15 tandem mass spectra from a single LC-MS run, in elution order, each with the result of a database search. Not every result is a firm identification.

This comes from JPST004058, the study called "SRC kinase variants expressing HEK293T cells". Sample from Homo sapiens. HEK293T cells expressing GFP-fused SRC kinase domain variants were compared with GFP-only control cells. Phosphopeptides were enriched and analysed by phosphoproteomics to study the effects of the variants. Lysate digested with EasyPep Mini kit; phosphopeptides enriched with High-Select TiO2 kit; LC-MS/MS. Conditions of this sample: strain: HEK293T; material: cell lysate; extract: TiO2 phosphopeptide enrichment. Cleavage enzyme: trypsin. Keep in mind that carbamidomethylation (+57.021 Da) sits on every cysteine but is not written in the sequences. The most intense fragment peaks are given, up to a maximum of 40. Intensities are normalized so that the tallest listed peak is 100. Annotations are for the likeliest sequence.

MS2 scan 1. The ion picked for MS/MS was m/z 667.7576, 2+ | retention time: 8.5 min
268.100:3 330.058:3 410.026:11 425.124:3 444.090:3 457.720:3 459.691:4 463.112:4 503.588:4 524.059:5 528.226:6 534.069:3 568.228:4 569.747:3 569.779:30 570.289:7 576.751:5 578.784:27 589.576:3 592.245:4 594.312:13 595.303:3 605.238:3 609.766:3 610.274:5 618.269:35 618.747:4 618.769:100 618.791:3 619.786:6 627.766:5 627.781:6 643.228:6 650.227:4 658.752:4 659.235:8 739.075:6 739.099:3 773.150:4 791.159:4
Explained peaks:
594.31	y5+
643.23	b5-H3PO4+
618.77	prec-H3PO4++
658.75	prec-H2O++
659.24	prec-NH3++
Hits: {"SRSY(ph)S(ph)PAHNR": "speculative", "S(ph)RSYS(ph)PAHNR": "speculative", "SRS(ph)YS(ph)PAHNR": "speculative"}
The peaks do not settle the modification site.
Measured neutral mass: 1333.501 Da

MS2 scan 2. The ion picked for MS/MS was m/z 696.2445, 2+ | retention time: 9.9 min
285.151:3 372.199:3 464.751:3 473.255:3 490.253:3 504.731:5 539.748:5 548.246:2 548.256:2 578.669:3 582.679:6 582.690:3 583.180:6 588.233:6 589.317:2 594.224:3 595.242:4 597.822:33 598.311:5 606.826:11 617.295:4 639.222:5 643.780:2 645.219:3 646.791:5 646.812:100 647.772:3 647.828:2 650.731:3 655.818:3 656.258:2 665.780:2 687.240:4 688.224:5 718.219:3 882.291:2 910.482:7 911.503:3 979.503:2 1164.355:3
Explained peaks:
1164.36	y8+
582.68	y8++
639.22	y9++
595.24	b5+
687.24	prec-H2O++
583.18	y8++ isotope
Hits: {"NLHDDSCY(ph)CK": "fair", "NLHDDS(ph)CYCK": "speculative"}
The peaks do not settle the modification site.
Measured neutral mass: 1390.474 Da

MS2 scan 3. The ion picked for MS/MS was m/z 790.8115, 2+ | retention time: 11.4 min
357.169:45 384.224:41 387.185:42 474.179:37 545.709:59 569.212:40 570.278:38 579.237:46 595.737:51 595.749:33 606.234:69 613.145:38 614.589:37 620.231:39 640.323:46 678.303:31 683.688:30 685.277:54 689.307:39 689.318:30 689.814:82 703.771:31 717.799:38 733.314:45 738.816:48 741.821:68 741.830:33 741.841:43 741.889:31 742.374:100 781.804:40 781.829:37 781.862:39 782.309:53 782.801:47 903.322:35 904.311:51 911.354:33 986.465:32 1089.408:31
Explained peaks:
606.23	y4+
903.32	y6+
1089.41	y8+
595.74	y9++
703.77	y11++
579.24	b6+
678.30	b7+
474.18	b5-H2O+
741.82	prec-H3PO4++
781.80	prec-H2O++
782.31	prec-H2O++ isotope
Hits: {"SSSETSVHCTSY(ph)R": "firm"}
Mods: phosphorylation on Y12 | Intensity explained: 28% | Bond coverage: 6 of 12 | Measured neutral mass: 1579.608 Da

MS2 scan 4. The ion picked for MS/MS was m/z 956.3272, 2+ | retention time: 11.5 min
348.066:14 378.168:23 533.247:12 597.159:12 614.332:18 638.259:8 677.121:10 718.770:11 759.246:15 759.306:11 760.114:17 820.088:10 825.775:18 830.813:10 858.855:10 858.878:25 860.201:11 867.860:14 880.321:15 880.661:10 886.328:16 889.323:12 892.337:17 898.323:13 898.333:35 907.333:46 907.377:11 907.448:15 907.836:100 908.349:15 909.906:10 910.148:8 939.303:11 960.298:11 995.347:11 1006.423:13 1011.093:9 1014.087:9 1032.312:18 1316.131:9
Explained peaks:
880.32	y7+
995.35	y8+
378.17	b3+
1032.31	b8+
718.77	y12-H3PO4++
759.25	y12-NH3++
907.33	prec-H3PO4++
Hits: {"YVDEENS(ph)DGETS(ph)NHR": "tentative", "YVDEENS(ph)DGET(ph)SNHR": "speculative"}
The peaks do not settle the modification site.
Measured neutral mass: 1910.640 Da

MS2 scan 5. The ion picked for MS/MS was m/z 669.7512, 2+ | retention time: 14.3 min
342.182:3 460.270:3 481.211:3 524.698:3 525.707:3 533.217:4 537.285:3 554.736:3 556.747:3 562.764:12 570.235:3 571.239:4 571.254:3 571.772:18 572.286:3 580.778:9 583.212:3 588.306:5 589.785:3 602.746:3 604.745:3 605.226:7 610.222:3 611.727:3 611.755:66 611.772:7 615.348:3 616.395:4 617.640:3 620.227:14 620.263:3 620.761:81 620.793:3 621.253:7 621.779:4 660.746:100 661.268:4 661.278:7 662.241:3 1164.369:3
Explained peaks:
588.31	y5+
605.23	y9++
1164.37	b9+
620.76	prec-H3PO4++
660.75	prec-H2O++
Hits: {"ERS(ph)MS(ph)ENAVR": "good"}
Mods: phosphorylation on S3 and phosphorylation on S5 | Intensity explained: 47% | Bond coverage: 3 of 9 | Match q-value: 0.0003 | Measured neutral mass: 1337.488 Da

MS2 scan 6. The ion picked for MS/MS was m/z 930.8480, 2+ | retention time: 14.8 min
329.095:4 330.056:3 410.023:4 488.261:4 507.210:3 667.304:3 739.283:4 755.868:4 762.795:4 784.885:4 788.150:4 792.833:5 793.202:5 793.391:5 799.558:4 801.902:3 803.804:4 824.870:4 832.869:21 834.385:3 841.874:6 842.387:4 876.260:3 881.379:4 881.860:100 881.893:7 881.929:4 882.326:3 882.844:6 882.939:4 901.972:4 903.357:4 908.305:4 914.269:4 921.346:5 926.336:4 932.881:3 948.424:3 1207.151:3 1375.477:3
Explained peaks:
948.42	b9+
881.86	prec-H3PO4++
Hits: {"CQTSASLEAS(ph)QLTMS(ph)S": "speculative", "CQTSAS(ph)LEASQLTMSS(ph)": "speculative", "CQTS(ph)ASLEASQLTMSS(ph)": "speculative", "CQTSASLEAS(ph)QLTMSS(ph)": "speculative"}
The peaks do not settle the modification site.
Measured neutral mass: 1859.681 Da

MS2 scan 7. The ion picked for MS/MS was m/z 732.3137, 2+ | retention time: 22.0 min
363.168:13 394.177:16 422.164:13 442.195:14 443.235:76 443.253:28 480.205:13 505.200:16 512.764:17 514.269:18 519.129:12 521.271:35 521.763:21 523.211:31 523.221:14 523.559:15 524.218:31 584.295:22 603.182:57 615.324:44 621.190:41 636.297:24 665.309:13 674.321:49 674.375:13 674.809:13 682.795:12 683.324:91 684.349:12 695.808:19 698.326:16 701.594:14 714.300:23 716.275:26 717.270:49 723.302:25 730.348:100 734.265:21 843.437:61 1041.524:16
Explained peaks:
443.24	y4+
514.27	y5+
615.32	y6+
730.35	y7+
843.44	y8+
1041.52	y10+
521.27	y10++
621.19	b6+
734.27	b7+
512.76	y10-NH3++
584.30	y12-H3PO4++
422.16	b5-H3PO4+
523.21	b6-H3PO4+
603.18	b6-H2O+
636.30	b7-H3PO4+
716.28	b7-H2O+
683.32	prec-H3PO4++
723.30	prec-H2O++
Hits: {"(pyro)-QSGS(ph)PTLDTAPNGR": "good", "(pyro)-QS(ph)GSPTLDTAPNGR": "speculative"}
The peaks do not settle the modification site.
Mods: cyclisation to pyroglutamate on the N-terminus and phosphorylation on S4 | Intensity explained: 63% | Bond coverage: 6 of 13 | Measured neutral mass: 1462.613 Da

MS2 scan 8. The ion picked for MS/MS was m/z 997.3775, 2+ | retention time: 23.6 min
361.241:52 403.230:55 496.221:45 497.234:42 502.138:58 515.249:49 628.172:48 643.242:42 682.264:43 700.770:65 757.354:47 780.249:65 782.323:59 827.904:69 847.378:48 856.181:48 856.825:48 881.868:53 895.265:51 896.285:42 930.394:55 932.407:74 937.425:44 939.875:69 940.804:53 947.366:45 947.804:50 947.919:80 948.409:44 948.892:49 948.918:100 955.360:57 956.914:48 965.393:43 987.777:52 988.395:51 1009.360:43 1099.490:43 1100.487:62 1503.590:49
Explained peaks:
403.23	y3+
1099.49	y11+
1503.59	y14+
780.25	b6+
895.27	b7+
Hits: {"CVACECDLGGSSS(ph)GAEVR": "speculative", "CVACECDLGGSS(ph)SGAEVR": "speculative", "CVACECDLGGS(ph)SSGAEVR": "speculative"}
The peaks do not settle the modification site.
Measured neutral mass: 1992.740 Da

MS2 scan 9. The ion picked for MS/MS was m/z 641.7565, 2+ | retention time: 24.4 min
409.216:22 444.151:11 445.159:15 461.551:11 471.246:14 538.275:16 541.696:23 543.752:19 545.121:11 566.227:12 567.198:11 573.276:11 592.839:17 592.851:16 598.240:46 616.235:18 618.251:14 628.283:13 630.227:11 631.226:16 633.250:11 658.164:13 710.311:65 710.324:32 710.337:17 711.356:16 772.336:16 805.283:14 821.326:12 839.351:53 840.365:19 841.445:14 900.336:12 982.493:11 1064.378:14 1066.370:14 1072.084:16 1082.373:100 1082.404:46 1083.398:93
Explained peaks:
409.22	y3+
710.31	y6+
839.35	y7+
1082.37	y8+
541.70	y8++
598.24	y9++
444.15	b3+
630.23	b5+
821.33	y7-H2O+
1064.38	y8-H2O+
633.25	prec-NH3++
Hits: {"SIY(ph)EGDESFR": "firm"}
Mods: phosphorylation on Y3 | Intensity explained: 40% | Bond coverage: 6 of 9 | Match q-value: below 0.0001 | Measured neutral mass: 1281.498 Da

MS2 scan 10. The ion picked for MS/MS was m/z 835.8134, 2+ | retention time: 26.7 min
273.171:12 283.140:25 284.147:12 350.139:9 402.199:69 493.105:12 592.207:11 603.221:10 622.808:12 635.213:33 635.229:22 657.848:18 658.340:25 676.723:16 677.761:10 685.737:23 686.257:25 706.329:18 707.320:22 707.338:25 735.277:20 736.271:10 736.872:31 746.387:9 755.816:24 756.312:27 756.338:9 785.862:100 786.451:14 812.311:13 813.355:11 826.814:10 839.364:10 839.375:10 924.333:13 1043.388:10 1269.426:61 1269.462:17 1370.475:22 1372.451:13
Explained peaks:
1269.43	y9+
635.21	y9++
1370.48	y10+
685.74	y10++
735.28	y11++
402.20	b4+
603.22	y9-CH4SO++
676.72	y10-H2O++
283.14	b3-H2O+
826.81	prec-H2O++
Hits: {"NSVTPDM(ox)MEEMY(ph)K": "speculative", "NSVTPDMM(ox)EEMY(ph)K": "speculative", "NSVTPDMMEEM(ox)Y(ph)K": "speculative"}
The peaks do not settle the modification site.
Measured neutral mass: 1669.612 Da

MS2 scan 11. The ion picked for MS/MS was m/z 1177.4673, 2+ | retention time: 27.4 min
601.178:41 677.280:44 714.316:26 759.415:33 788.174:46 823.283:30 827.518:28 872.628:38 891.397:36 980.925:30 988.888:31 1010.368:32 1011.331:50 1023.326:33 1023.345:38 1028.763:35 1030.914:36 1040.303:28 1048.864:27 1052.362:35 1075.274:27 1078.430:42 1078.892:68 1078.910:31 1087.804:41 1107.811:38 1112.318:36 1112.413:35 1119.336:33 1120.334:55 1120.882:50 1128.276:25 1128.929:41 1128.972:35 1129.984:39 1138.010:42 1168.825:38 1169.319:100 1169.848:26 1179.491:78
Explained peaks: nothing assigned
Hits: {"VVPGQFDDADS(ph)SDS(ph)ENRDLK": "speculative", "VVPGQFDDADS(ph)S(ph)DSENRDLK": "speculative", "VVPGQFDDADSS(ph)DS(ph)ENRDLK": "speculative"}
The peaks do not settle the modification site.
Measured neutral mass: 2352.920 Da

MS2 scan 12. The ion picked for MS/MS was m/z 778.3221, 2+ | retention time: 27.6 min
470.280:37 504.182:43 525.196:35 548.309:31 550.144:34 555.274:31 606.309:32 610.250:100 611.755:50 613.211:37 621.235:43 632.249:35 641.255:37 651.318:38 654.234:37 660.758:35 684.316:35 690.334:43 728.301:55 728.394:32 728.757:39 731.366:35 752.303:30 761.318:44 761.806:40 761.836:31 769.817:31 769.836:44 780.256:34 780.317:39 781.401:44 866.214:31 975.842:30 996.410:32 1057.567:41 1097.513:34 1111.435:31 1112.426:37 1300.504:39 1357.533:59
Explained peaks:
606.31	y6+
996.41	y8+
1111.44	y9+
641.26	y11-H2O++
769.82	prec-NH3++
Hits: {"AQGSTDY(ph)FLSSGDK": "tentative"}
Measured neutral mass: 1554.630 Da

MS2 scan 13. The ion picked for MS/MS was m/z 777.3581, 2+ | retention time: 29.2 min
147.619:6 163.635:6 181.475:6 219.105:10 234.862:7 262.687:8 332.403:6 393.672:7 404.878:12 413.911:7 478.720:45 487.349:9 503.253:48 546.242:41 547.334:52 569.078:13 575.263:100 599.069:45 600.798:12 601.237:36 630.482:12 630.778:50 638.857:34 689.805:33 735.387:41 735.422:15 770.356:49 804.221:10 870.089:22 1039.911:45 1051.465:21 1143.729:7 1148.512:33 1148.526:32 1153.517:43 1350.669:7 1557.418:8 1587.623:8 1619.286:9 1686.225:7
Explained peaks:
546.24	y3+
1051.47	y7+
1148.51	y8+
503.25	b4+
630.78	y9-NH3++
Hits: {"YLEPLYNDY(ph)RK": "good"}
Mods: phosphorylation on Y9 | Intensity explained: 20% | Bond coverage: 3 of 10 | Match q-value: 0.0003 | Measured neutral mass: 1552.702 Da

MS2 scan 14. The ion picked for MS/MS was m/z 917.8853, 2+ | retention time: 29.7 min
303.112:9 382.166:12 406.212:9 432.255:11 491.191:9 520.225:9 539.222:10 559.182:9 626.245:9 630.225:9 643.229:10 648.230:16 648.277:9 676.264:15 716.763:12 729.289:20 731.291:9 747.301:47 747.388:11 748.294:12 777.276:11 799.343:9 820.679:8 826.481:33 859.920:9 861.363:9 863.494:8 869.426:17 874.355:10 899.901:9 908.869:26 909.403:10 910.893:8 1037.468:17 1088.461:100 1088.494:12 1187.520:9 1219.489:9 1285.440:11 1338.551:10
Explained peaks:
777.28	y5+
1088.46	y8+
1187.52	y9+
303.11	b3+
648.23	b6+
747.30	b7+
630.23	b6-H2O+
729.29	b7-H2O+
908.87	prec-H2O++
Hits: {"ACASEEVPTLTY(ph)EER": "fair", "ACASEEVPTLT(ph)YEER": "speculative"}
The peaks do not settle the modification site.
Measured neutral mass: 1833.756 Da

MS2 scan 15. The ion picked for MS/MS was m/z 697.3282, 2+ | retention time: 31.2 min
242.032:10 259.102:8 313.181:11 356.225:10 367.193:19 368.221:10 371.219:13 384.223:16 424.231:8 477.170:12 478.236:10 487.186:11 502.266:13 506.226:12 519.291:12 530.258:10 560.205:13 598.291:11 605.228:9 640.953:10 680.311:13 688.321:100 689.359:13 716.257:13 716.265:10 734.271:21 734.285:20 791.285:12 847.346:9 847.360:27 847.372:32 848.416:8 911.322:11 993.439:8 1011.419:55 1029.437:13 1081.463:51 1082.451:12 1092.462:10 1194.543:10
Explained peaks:
477.17	y3+
605.23	y4+
734.27	y5+
847.36	y6+
1081.46	y8+
1194.54	y9+
313.18	b3+
384.22	b4+
716.27	y5-H2O+
367.19	b4-NH3+
530.26	b5-NH3+
356.23	a4+
688.32	prec-H2O++
Hits: {"QALAYLEQSY(ph)K": "firm"}
Mods: phosphorylation on Y10 | Intensity explained: 45% | Bond coverage: 7 of 10 | Measured neutral mass: 1392.642 Da